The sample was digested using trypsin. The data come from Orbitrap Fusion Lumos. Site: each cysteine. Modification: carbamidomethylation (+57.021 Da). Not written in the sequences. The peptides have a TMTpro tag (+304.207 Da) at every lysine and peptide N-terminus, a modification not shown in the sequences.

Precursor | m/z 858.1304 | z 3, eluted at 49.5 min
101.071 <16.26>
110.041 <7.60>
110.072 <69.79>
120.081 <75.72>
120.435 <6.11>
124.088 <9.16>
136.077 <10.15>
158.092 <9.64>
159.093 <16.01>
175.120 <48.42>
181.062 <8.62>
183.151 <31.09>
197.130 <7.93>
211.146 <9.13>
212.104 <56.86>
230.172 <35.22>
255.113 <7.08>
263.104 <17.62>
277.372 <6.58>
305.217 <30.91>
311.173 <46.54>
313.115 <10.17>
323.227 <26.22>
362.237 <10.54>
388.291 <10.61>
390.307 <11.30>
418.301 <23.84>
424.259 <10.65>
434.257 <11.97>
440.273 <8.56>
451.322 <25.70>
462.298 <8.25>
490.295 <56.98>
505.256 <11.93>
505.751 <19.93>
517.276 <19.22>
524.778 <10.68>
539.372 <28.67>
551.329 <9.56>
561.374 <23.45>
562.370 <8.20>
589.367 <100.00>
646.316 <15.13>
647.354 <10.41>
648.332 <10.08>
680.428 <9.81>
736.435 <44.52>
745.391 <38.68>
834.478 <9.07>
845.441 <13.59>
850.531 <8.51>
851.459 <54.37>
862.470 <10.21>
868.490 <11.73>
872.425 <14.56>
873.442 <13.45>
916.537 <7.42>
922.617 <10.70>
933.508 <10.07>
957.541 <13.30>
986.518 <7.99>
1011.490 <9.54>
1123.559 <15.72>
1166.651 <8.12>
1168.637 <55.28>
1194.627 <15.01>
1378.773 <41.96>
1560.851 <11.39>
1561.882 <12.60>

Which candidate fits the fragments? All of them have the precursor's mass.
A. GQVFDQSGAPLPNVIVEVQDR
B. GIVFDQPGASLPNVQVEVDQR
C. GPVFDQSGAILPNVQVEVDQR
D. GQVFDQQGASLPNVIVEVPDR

A, sequence GQVFDQSGAPLPNVIVEVQDR. Count of matched b and y ions: 14 for A, 6 for B, 6 for C and 6 for D.

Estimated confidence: 99%
Identified fragments:
101.07,imm(Q)
120.08,imm(F)
158.09,y1-NH3
175.12,y1
183.15,int. PL-CO
211.15,int. PL
212.10,int. PN
263.10,int. FD
305.22,whole tag
311.17,int. PNV
362.24,b1
424.26,int. LPNV
462.30,a2
490.30,b2
517.28,y4
561.37,a3
589.37,b3
646.32,y5
736.44,b4
745.39,y6
851.46,b5
957.54,y8
1123.56,b8
1168.64,y10
1194.63,b9
1378.77,y12